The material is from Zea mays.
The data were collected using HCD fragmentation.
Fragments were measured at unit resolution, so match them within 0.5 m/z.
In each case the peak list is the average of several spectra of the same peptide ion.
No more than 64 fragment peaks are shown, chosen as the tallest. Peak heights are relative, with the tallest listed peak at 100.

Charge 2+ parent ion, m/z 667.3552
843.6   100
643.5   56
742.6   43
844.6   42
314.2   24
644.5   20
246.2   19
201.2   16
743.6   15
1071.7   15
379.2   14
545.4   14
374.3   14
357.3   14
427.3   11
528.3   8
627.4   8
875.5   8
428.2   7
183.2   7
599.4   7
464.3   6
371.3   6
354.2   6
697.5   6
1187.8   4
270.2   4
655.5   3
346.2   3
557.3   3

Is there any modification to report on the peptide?
Yes. Reportable: oxidation on M1.

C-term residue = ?
Residue: lysine (K).

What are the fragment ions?
246.2 is y2 +VK; 374.3 is y3 +Q; 643.5 is y6 +VVA; 742.6 is y7 +V; 843.6 is y8 +T; 1071.7 is y10 +DI; 1187.8 is b11; 357.3 is y3-NH3; 427.3 is y4-H2O; 644.5 is y6 isotope; 743.6 is y7 isotope; 844.6 is y8 isotope

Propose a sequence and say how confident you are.
M(+15.99)DDITVVVAQVK (confident)

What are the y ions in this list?
y2, y3, y6, y7, y8 and y10.